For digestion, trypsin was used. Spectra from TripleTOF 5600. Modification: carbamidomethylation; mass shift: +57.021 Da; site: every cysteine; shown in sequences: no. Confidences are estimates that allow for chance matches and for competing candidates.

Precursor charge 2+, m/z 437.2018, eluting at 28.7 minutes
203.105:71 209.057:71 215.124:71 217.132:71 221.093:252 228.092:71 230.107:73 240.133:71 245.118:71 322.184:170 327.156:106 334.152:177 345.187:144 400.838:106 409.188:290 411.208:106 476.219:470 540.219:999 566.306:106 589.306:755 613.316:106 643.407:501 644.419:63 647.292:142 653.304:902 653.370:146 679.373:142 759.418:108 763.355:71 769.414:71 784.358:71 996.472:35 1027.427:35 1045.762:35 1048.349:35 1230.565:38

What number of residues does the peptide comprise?
A total of 7 residues.

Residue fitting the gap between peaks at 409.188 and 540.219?
gap=131.031; residue=methionine (M); residue mass=131.040

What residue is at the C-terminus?
Arginine (R).

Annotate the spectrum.
b2 = 221.09, y2-NH3 = 245.12, y5 2+ = 327.16, y3-CH4SO = 345.19, y3 = 409.19, y4 = 540.22, y5-CH4SO = 589.31, y5 = 653.30

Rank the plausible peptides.
GYIMM(ox)SR (strong)

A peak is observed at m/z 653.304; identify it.
What appears at m/z 653.304 is y5, namely the last 5 residues (IMMSR), charge 1+.

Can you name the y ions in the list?
y3, y4 and y5.

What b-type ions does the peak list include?
b2.

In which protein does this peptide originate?
Cathepsin L.1 (A0A8C7P5L9), residues 314 to 320.